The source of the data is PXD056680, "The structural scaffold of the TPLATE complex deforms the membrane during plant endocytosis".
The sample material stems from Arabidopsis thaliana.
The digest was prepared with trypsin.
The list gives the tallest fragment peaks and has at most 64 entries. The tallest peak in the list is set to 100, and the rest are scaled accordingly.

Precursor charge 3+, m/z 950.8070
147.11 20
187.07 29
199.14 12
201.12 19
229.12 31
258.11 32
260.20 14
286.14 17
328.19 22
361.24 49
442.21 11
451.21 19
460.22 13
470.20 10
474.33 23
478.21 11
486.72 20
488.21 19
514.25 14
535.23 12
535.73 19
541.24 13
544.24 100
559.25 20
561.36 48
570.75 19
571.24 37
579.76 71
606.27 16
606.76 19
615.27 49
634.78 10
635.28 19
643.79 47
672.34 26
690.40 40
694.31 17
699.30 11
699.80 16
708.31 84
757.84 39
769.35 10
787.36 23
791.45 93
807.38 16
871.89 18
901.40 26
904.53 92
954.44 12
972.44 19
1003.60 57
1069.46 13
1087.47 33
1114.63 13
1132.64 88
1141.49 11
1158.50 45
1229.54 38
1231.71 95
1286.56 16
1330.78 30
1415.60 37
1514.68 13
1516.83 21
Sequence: [Carbamidomethyl]-EAMGFALDNADAAGEVVEVLTESLTLK [possible, 60%]; E[Carbamidomethyl]AMGFALDNADAAGEVVEVLTESLTLK [unlikely, 20%]
Observed mass: 2849.399 Da
Annotation (first sequence): {"y1": 147.11, "b1": 187.07, "b2": 258.11, "y2": 260.20, "int. GEV": 286.14, "int. EVV": 328.19, "y3": 361.24, "y4": 474.33, "y5": 561.36, "y6": 690.40, "y7": 791.45, "y8": 904.53, "y9": 1003.60, "y10-H2O": 1114.63, "y10": 1132.64, "y11": 1231.71, "y12": 1330.78, "y14": 1516.83}